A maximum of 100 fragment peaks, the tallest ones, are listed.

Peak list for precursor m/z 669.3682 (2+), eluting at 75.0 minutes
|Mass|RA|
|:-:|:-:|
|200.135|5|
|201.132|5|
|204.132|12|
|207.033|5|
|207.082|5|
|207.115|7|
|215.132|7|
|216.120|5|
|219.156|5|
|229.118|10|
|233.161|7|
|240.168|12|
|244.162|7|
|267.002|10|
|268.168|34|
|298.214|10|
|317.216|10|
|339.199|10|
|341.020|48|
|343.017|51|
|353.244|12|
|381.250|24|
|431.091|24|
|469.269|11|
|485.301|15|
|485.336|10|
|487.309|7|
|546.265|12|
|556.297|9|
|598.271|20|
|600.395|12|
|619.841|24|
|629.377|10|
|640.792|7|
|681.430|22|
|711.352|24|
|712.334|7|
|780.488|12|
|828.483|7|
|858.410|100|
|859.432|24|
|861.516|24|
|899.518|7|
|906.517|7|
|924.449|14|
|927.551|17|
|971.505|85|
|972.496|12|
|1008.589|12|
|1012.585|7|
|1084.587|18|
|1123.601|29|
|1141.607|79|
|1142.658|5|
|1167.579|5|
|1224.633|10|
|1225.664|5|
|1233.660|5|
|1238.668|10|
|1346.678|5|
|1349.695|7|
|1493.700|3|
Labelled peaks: y(4) (598.271); y(5) (711.352); y(6) (858.410); y(7) (971.505); y(8) (1084.587); y(9) (1141.607); y(10) (1238.668); y(10)^2 (619.841); y(9)-18 (1123.601); internal-PGL (268.168); internal-PGLL (381.250)
Sequence: VPGLLFLYMER (very strong)
Theoretical neutral mass: 1336.7213 Da; Precursor mass error: +0.4 ppm; Order not shown by the fragments: Y8-R11

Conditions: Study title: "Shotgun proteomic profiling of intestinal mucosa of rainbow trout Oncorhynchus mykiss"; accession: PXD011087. This sample is of Oncorhynchus mykiss origin. enzyme=trypsin. What were the spectra measured on? TripleTOF 5600.